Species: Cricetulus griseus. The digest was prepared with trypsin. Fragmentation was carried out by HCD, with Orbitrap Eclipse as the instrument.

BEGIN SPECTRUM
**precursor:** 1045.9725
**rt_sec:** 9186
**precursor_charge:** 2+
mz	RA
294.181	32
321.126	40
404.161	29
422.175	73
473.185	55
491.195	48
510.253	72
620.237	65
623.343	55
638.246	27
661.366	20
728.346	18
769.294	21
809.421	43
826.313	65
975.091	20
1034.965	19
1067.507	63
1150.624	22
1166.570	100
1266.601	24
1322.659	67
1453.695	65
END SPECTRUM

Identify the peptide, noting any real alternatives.
(ac)-MFTSEMGVVEEWLSEFK (firm, 99%)

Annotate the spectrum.
* 294.181 = y2
* 321.126 = b2
* 404.161 = b3-H2O
* 422.175 = b3
* 491.195 = b4-H2O
* 510.253 = y4
* 620.237 = b5-H2O
* 623.343 = y5
* 638.246 = b5
* 769.294 = b6
* 809.421 = y6
* 826.313 = b7
* 1067.507 = y8
* 1166.570 = y9
* 1322.659 = y11
* 1453.695 = y12

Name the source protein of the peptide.
Hyccin PI4KA lipid kinase complex subunit 1 (Hycc1, A0A8C2M6P7), residues 1 to 17 (other genes whose proteins hold it: 1).

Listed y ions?
y2, y4, y5, y6, y8, y9, y11 and y12.

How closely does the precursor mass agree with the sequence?
Theoretical m/z 1045.9761; mass error -3.5 ppm.